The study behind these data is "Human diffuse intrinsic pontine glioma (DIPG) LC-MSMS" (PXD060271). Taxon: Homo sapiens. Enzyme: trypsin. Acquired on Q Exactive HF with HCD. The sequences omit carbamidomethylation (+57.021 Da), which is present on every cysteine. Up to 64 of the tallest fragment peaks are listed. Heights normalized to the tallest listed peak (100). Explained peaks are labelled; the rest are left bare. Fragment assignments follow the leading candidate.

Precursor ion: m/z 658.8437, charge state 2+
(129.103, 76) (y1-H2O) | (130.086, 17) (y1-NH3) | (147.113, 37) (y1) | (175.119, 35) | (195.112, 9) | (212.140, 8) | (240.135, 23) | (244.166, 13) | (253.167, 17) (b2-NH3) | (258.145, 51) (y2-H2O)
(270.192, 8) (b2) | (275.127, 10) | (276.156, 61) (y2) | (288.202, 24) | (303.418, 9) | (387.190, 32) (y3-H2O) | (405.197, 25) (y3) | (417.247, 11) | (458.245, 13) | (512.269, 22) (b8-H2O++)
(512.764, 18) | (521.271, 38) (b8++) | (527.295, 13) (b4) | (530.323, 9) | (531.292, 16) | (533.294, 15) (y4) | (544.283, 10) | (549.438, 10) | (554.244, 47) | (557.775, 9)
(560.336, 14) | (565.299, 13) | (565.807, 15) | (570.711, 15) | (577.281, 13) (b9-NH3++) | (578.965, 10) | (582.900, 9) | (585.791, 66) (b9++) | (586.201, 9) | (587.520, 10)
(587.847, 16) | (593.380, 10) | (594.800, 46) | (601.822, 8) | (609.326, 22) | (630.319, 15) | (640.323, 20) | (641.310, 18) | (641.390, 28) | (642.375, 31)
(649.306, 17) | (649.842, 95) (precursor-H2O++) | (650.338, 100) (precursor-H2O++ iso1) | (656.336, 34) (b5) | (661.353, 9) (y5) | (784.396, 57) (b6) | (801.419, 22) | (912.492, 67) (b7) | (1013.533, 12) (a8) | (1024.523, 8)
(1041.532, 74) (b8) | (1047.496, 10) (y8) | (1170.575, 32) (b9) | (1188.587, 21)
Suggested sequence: LREQEQKEEK (0.99)
PTMs: none
Calculated mass: 1315.6732 Da
Error: -0.3 ppm
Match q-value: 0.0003
Protein match: A-kinase anchor protein 17A (AKAP17A, Q02040)
Residues: 388-397
Taxon: Homo sapiens